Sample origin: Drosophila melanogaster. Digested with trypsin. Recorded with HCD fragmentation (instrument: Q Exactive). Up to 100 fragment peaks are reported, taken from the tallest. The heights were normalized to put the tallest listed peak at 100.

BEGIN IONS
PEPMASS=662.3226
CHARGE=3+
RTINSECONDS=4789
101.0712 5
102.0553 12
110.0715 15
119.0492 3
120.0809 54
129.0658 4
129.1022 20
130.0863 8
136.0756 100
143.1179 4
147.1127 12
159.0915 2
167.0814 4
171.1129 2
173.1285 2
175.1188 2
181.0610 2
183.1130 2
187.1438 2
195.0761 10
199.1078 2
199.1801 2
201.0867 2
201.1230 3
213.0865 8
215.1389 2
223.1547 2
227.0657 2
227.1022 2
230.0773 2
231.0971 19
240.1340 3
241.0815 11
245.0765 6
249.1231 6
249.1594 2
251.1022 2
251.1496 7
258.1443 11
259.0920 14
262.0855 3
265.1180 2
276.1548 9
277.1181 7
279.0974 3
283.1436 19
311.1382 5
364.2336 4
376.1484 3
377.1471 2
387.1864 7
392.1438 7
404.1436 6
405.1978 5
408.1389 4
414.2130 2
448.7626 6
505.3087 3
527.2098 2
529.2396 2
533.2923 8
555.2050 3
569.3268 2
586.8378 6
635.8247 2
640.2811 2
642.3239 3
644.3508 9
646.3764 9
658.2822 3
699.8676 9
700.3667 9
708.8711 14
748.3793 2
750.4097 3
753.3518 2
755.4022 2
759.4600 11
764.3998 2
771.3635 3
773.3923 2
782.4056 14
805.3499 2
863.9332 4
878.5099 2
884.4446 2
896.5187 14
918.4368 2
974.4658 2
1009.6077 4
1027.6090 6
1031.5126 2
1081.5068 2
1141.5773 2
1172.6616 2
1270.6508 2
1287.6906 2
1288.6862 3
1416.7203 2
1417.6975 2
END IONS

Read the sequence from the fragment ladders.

The precursor m/z of 662.3226 at charge 3+ translates to a neutral mass of 1983.946 Da.

For the y series, read from the C-terminus and start from water plus a proton (19.018):
y1 147.1127: +128.0949 = K
y2 276.1548: +129.0421 = E
y3 405.1978: +129.0430 = E
y4 533.2923: +128.0945 = K
y5 646.3764: +113.0841 = L/I
y6 759.4600: +113.0836 = L/I
y7 896.5187: +137.0587 = H
y8 1009.6077: +113.0890 = L/I
y9 1172.6616: +163.0539 = Y
y10 1287.6906: +115.0290 = D
Remaining mass between the last y ion and MH+: 697.26 = a stretch of undetermined residues

Reading, N- to C-terminus: <697.26>DYLHLLKEEK (unresolved stretches are given as masses). Each L may be isoleucine.

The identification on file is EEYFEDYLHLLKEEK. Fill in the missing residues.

697.26 Da is EEYFE, whose residues add up to 697.260.
Peptide mass: 1983.947 Da (calculated).

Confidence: 99%
Explained peaks: 102.0553 = a1 | 110.0715 = Imm-H | 120.0809 = Imm-F | 129.1022 = y1-H2O | 130.0863 = y1-NH3 | 136.0756 = Imm-Y | 147.1127 = y1 | 223.1547 = int(LH-CO) | 227.0657 = int(ED-H2O) | 231.0971 = a2 | 241.0815 = b2-H2O | 245.0765 = int(ED) | 249.1231 = int(FE-CO) | 251.1022 = int(DY-CO) | 251.1496 = int(LH) | 258.1443 = y2-H2O | 259.0920 = b2 | 276.1548 = y2 | 277.1181 = int(FE) | 279.0974 = int(DY) | 283.1436 = int(YF-CO) | 311.1382 = int(YF) | 364.2336 = int(LHL) | 387.1864 = y3-H2O | 392.1438 = int(FED) | 404.1436 = b3-H2O | 405.1978 = y3 | 408.1389 = int(EDY) | 414.2130 = int(YLH) | 448.7626 = y7++ | 505.3087 = y8++ | 529.2396 = int(DYLH) | 533.2923 = y4 | 555.2050 = int(YFED) | 586.8378 = y9++ | 644.3508 = y10++ | 646.3764 = y5 | 699.8676 = y11-H2O++ | 700.3667 = y11-H2O++ 13C | 708.8711 = y11++ | 759.4600 = y6 | 773.3923 = y12-H2O++ | 782.4056 = y12++ | 863.9332 = y13++ | 878.5099 = y7-H2O | 896.5187 = y7 | 1009.6077 = y8 | 1172.6616 = y9 | 1287.6906 = y10 | 1288.6862 = y10 13C